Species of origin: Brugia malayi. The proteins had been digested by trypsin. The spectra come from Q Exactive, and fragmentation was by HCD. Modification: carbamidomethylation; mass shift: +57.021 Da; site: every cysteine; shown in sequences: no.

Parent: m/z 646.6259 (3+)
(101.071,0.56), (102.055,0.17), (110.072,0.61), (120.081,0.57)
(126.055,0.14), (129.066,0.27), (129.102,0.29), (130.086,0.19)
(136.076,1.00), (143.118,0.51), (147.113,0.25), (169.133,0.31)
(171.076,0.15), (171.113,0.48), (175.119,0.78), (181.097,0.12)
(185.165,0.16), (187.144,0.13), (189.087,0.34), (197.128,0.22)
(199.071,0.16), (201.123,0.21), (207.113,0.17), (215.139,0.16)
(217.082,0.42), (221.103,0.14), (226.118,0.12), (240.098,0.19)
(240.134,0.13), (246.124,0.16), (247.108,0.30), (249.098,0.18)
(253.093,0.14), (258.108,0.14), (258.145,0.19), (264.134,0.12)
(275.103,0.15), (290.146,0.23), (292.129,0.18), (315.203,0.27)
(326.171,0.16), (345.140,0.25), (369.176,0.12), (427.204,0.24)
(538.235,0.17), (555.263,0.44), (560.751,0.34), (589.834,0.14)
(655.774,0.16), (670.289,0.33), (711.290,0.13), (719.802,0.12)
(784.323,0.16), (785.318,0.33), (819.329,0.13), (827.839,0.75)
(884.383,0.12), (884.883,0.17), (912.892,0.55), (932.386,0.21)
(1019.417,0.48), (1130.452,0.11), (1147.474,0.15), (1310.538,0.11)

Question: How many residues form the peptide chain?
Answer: Number of residues: 16.

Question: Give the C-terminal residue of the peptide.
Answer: Arginine (R).

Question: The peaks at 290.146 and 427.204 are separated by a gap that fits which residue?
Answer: Observed difference: 137.058. Matching residue: histidine (H). Residue mass: 137.059.

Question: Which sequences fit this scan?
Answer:
#1 IGISEQYQSFDDQHDR (0.99)

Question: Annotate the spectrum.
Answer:
101.071  Imm-Q
102.055  Imm-E
110.072  Imm-H
120.081  Imm-F
136.076  Imm-Y
143.118  a2
171.113  b2
175.119  y1
189.087  internal SE-CO
199.071  internal SE-H2O
201.123  internal IS
217.082  internal SE
240.098  internal EQ-H2O
240.134  internal GIS-H2O
253.093  internal HD
258.108  internal EQ
258.145  internal GIS
264.134  internal QY-CO
290.146  y2
292.129  internal QY
345.140  internal SEQ
427.204  y3
538.235  y4-NH3
555.263  y4
655.774  y10(2+)
670.289  y5
711.290  y11-NH3(2+)
719.802  y11(2+)
784.323  y12(2+)
785.318  y6
819.329  y13-NH3(2+)
827.839  y13(2+)
884.383  y14(2+)
884.883  y14(2+) 13C
912.892  y15(2+)
932.386  y7
1019.417  y8
1130.452  y9-NH3
1147.474  y9
1310.538  y10

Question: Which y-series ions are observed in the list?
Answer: y1, y2, y3, y4, y5, y6, y7, y8, y9, y10, y11, y12, y13, y14 and y15.